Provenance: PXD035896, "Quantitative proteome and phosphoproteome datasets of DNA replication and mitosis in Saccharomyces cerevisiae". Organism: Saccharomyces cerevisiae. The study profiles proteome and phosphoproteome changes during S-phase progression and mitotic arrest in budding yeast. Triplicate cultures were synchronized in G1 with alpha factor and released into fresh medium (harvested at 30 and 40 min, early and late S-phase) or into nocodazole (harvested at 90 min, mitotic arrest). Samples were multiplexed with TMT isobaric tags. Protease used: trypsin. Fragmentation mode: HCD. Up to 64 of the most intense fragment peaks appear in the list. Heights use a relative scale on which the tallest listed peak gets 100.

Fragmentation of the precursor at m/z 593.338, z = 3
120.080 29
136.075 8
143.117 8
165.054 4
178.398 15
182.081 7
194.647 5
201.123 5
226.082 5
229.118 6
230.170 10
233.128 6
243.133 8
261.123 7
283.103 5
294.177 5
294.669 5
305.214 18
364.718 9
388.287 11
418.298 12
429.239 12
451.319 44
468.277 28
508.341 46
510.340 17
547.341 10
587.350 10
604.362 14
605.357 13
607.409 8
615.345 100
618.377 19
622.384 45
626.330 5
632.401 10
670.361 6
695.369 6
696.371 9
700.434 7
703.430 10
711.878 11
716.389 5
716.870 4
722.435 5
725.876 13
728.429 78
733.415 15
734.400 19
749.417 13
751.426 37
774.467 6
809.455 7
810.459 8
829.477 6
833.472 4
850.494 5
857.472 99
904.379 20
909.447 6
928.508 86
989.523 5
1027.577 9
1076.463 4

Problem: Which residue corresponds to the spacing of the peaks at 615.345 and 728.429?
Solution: Observed difference: 113.084. Matching residue: leucine or isoleucine (L/I). Residue mass: 113.084.

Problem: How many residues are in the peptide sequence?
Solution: Its length is 10 residues.

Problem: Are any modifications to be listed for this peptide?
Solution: Yes, the peptide carries a TMTpro tag on the N-terminus and a TMTpro tag on K10.

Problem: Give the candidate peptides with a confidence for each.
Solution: (tmtpro)-YFIEAVENGK(tmtpro)
Chance of being right: 99%

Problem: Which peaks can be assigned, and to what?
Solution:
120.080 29 immonium F
136.075 8 immonium Y
143.117 8 unknown
165.054 4 unknown
178.398 15 unknown
182.081 7 unknown
194.647 5 unknown
201.123 5 internal VE-28
226.082 5 unknown
229.118 6 internal VE
230.170 10 unknown
233.128 6 unknown
243.133 8 internal IE
261.123 7 unknown
283.103 5 unknown
294.177 5 unknown
294.669 5 unknown
305.214 18 cleaved tag
364.718 9 unknown
388.287 11 unknown
418.298 12 unknown
429.239 12 unknown
451.319 44 y(1)
468.277 28 b(1)
508.341 46 y(2)
510.340 17 unknown
547.341 10 unknown
587.350 10 a(2)
604.362 14 unknown
605.357 13 y(3)-17
607.409 8 unknown
615.345 100 b(2)
618.377 19 unknown
622.384 45 y(3)
626.330 5 unknown
632.401 10 unknown
670.361 6 unknown
695.369 6 unknown
696.371 9 unknown
700.434 7 a(3)
703.430 10 unknown
711.878 11 unknown
716.389 5 unknown
716.870 4 unknown
722.435 5 unknown
725.876 13 unknown
728.429 78 b(3)
733.415 15 y(4)-18
734.400 19 y(4)-17
749.417 13 unknown
751.426 37 y(4)
774.467 6 unknown
809.455 7 unknown
810.459 8 unknown
829.477 6 a(4)
833.472 4 y(5)-17
850.494 5 y(5)
857.472 99 b(4)
904.379 20 unknown
909.447 6 unknown
928.508 86 b(5)
989.523 5 unknown
1027.577 9 b(6)
1076.463 4 unknown

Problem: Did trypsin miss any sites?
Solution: It has none.